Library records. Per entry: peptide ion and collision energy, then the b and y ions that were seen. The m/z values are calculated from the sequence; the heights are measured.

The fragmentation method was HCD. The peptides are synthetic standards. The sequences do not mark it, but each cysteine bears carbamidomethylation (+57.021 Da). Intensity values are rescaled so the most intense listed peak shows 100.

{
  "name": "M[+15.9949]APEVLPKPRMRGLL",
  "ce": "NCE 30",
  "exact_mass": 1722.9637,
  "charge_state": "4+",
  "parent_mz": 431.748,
  "peaks": [[132.102,14,"y1"],[219.080,4,"b2"],[245.186,3,"y2"],[356.555,7,"y9^3"],[421.755,9,"y7^2"],[427.273,1,"y11^3"],[445.175,2,"b4"],[485.803,4,"y8^2"],[502.638,27,"y13^3"],[526.317,4,"y14^3"],[531.630,3,"b14^3"],[534.329,100,"y9^2"],[544.244,3,"b5"],[590.871,11,"y10^2"],[640.405,18,"y11^2"],[704.927,17,"y12^2"],[711.889,2,"b12^2"],[740.400,5,"b13^2"]]
}

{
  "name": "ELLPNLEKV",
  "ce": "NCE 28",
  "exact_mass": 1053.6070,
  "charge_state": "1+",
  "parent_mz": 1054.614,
  "peaks": [[243.134,4,"b2"],[246.181,4,"y2"],[356.218,4,"b3"],[488.308,6,"y4"],[567.314,11,"b5"],[680.398,10,"b6"],[699.404,100,"y6"],[809.440,10,"b7"],[812.488,15,"y7"],[937.535,3,"b8"]]
}

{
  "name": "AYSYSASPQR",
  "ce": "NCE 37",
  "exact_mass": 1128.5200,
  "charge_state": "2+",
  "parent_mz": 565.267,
  "peaks": [[175.119,20,"y1"],[235.108,41,"b2"],[303.178,2,"y2"],[322.140,15,"b3"],[400.230,28,"y3"],[487.262,34,"y4"],[558.299,38,"y5"],[645.331,100,"y6"],[808.395,37,"y7"],[895.427,92,"y8"]]
}

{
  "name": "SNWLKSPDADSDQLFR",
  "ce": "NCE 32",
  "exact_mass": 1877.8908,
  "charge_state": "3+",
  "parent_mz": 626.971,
  "peaks": [[175.119,49,"y1"],[202.082,100,"b2"],[315.174,3,"b5^2"],[322.187,65,"y2"],[339.682,3,"y5^2"],[388.162,57,"b3"],[435.271,56,"y3"],[464.730,4,"b8^2"],[501.246,16,"b4"],[563.330,95,"y4"],[582.270,27,"y10^2"],[625.786,11,"y11^2"],[629.341,4,"b5"],[678.357,63,"y5"],[689.833,38,"y12^2"],[716.373,18,"b6"],[746.376,20,"y13^2"],[765.389,99,"y6"],[839.415,16,"y14^2"],[880.416,82,"y7"],[928.452,11,"b8"],[951.453,37,"y8"],[1066.480,14,"y9"],[1114.516,5,"b10"],[1163.533,52,"y10"],[1250.565,37,"y11"],[1378.660,8,"y12"]]
}

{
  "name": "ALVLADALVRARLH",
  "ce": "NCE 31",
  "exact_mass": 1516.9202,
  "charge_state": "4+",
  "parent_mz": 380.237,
  "peaks": [[156.077,25,"y1"],[185.128,27,"b2"],[269.161,7,"y2"],[284.197,5,"b3"],[376.238,4,"y6^2"],[432.780,7,"y7^2"],[468.299,45,"y8^2"],[496.299,3,"y4"],[525.812,39,"y9^2"],[561.331,100,"y10^2"],[617.873,52,"y11^2"],[667.407,2,"y12^2"]]
}

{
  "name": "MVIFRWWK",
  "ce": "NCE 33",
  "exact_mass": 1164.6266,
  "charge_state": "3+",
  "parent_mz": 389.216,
  "peaks": [[147.113,34,"y1"],[231.116,10,"b2"],[333.192,13,"y2"],[411.724,18,"y5^2"],[468.266,37,"y6^2"],[517.800,7,"y7^2"],[519.271,8,"y3"],[675.373,17,"y4"],[822.441,100,"y5"],[935.525,21,"y6"]]
}

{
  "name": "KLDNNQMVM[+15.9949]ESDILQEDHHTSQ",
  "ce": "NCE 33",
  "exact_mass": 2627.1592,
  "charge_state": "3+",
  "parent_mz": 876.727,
  "peaks": [[147.076,94,"y1"],[234.108,48,"y2"],[242.186,18,"b2"],[293.153,5,"b5^2"],[335.156,14,"y3"],[357.213,17,"b3"],[422.703,17,"b7^2"],[427.175,9,"y7^2"],[471.256,11,"b4"],[472.215,100,"y4"],[491.205,27,"y8^2"],[545.755,24,"b9^2"],[547.747,33,"y9^2"],[585.299,15,"b5"],[604.289,12,"y10^2"],[609.274,83,"y5"],[610.276,49,"b10^2"],[653.792,6,"b11^2"],[705.318,13,"y12^2"],[711.305,14,"b12^2"],[713.358,75,"b6"],[724.301,45,"y6"],[843.357,17,"y14^2"],[844.398,49,"b7"],[853.344,65,"y7"],[943.467,57,"b8"],[981.402,52,"y8"],[1090.502,29,"b9"],[1094.486,67,"y9"],[1207.570,10,"y10"],[1219.545,10,"b10"],[1322.597,10,"y11"],[1409.629,6,"y12"],[1421.604,18,"b12"]]
}

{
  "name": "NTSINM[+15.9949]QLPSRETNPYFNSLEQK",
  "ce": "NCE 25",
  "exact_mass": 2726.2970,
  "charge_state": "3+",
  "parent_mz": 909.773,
  "peaks": [[147.113,4,"y1"],[216.098,42,"b2"],[275.171,8,"y2"],[303.130,4,"b3"],[563.282,38,"y9^2"],[694.335,8,"b12^2"],[718.373,4,"y6"],[801.881,12,"b14^2"],[805.351,8,"b7"],[850.407,4,"b15^2"],[856.916,8,"y14^2"],[865.441,21,"y7"],[905.442,100,"y15^2"],[918.435,21,"b8"],[961.984,21,"y16^2"],[1026.013,17,"y17^2"],[1099.531,25,"y18^2"],[1125.557,46,"y9"],[1156.552,46,"y19^2"],[1213.094,8,"y20^2"],[1239.600,8,"y10"],[1256.610,25,"y21^2"],[1258.621,8,"b11"],[1602.754,8,"b14"]]
}

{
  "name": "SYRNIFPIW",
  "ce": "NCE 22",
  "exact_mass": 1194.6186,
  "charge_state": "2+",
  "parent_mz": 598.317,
  "peaks": [[205.097,64,"y1"],[318.181,3,"y2"],[391.203,8,"b6^2"],[415.234,65,"y3"],[439.730,81,"b7^2"],[496.272,23,"b8^2"],[562.302,10,"y4"],[634.331,13,"b5"],[781.399,98,"b6"],[878.452,1,"b7"],[945.531,2,"y7"],[991.536,100,"b8"]]
}

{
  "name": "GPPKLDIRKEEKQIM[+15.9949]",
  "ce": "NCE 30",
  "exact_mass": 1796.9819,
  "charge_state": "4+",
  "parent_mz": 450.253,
  "peaks": [[155.081,17,"b2"],[166.053,16,"y1"],[252.134,1,"b3"],[279.137,5,"y2"],[361.216,1,"b7^2"],[380.229,2,"b4"],[397.557,55,"y9^3"],[493.313,1,"b5"],[507.291,3,"b13^3"],[516.292,7,"y12^3"],[535.291,1,"y4"],[539.290,2,"y8^2"],[544.986,3,"b14^3"],[548.643,100,"y13^3"],[580.994,2,"y14^3"],[595.832,27,"y9^2"],[608.340,23,"b6"],[653.345,7,"y10^2"],[709.887,29,"y11^2"],[773.935,14,"y12^2"]]
}

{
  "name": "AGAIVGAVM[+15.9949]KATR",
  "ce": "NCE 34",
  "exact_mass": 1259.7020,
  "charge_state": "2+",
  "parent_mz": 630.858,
  "peaks": [[129.066,9,"b2"],[175.119,9,"y1"],[200.103,75,"b3"],[276.167,5,"y2"],[313.187,66,"b4"],[347.204,9,"y3"],[361.205,3,"y6^2"],[396.723,4,"y7^2"],[412.255,10,"b5"],[425.234,24,"y8^2"],[469.277,4,"b6"],[474.768,43,"y9^2"],[531.310,16,"y10^2"],[540.314,4,"b7"],[566.829,6,"y11^2"],[595.340,6,"y12^2"],[622.334,13,"y5"],[639.382,1,"b8"],[721.403,14,"y6"],[792.440,14,"y7"],[849.461,100,"y8"],[948.530,59,"y9"],[1061.614,4,"y10"]]
}